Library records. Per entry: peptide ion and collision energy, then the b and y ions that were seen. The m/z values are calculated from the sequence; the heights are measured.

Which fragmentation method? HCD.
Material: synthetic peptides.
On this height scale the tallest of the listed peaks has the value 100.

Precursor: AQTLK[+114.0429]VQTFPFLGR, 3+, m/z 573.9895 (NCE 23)
200.103: 21.0 = b2
232.140: 2.0 = y2
295.176: 23.0 = y5²⁺
301.151: 6.0 = b3
345.224: 2.0 = y3
368.711: 7.0 = y6²⁺
378.224: 2.0 = b6²⁺
414.235: 3.0 = b4
442.253: 4.0 = b7²⁺
483.264: 3.0 = y8²⁺
492.293: 4.0 = y4
492.777: 6.0 = b8²⁺
532.798: 3.0 = y9²⁺
566.311: 7.0 = b9²⁺
589.346: 100.0 = y5
653.867: 10.0 = y10²⁺
656.373: 5.0 = b5
710.409: 9.0 = y11²⁺
736.414: 12.0 = y6
755.441: 4.0 = b6
760.933: 41.0 = y12²⁺
837.462: 17.0 = y7
883.500: 3.0 = b7
965.520: 6.0 = y8
984.547: 6.0 = b8
1064.589: 3.0 = y9
1131.616: 5.0 = b9

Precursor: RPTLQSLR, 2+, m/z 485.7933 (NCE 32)
175.119: 86.0 = y1
254.161: 5.0 = b2
288.203: 4.0 = y2
298.679: 4.0 = b5²⁺
342.195: 7.0 = b6²⁺
355.209: 3.0 = b3
375.235: 4.0 = y3
398.737: 2.0 = b7²⁺
407.743: 26.0 = y7²⁺
468.293: 16.0 = b4
503.294: 7.0 = y4
596.352: 17.0 = b5
616.378: 10.0 = y5
683.383: 33.0 = b6
717.425: 17.0 = y6
796.468: 34.0 = b7
814.478: 100.0 = y7

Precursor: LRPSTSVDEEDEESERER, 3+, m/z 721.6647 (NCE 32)
175.119: 30.0 = y1
230.635: 15.0 = y3²⁺
270.192: 30.0 = b2
338.672: 15.0 = y5²⁺
403.194: 20.0 = y6²⁺
467.715: 75.0 = y7²⁺
525.228: 15.0 = y8²⁺
589.750: 15.0 = y9²⁺
642.357: 10.0 = b6
654.271: 45.0 = y10²⁺
741.425: 10.0 = b7
804.835: 10.0 = y13²⁺
855.358: 15.0 = y14²⁺
856.452: 35.0 = b8
898.874: 10.0 = y15²⁺
930.416: 5.0 = b16²⁺
947.401: 100.0 = y16²⁺
985.495: 10.0 = b9
994.938: 20.0 = b17²⁺
1114.537: 15.0 = b10
1229.564: 25.0 = b11
1487.650: 10.0 = b13

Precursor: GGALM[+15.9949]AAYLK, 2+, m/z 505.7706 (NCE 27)
115.050: 4.0 = b2
147.113: 21.0 = y1
186.087: 37.0 = b3
260.197: 16.0 = y2
299.171: 12.0 = b4
356.689: 6.0 = y6²⁺
413.231: 52.0 = y7²⁺
423.260: 20.0 = y3
446.207: 6.0 = b5
448.749: 12.0 = y8²⁺
477.260: 3.0 = y9²⁺
494.297: 17.0 = y4
517.244: 3.0 = b6
565.334: 59.0 = y5
588.281: 5.0 = b7
712.370: 100.0 = y6
751.344: 4.0 = b8
825.454: 26.0 = y7
864.428: 3.0 = b9
896.491: 5.0 = y8

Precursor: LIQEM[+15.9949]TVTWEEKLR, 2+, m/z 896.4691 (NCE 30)
175.119: 14.3 = y1
227.175: 23.8 = b2
288.203: 9.5 = y2
355.234: 23.8 = b3
484.277: 9.5 = b4
545.341: 9.5 = y4
674.383: 38.1 = y5
719.356: 14.3 = y11²⁺
783.385: 57.1 = y12²⁺
839.927: 9.5 = y13²⁺
860.462: 28.6 = y6
961.510: 100.0 = y7
1060.579: 28.6 = y8
1161.626: 52.4 = y9
1308.662: 33.3 = y10
1437.704: 28.6 = y11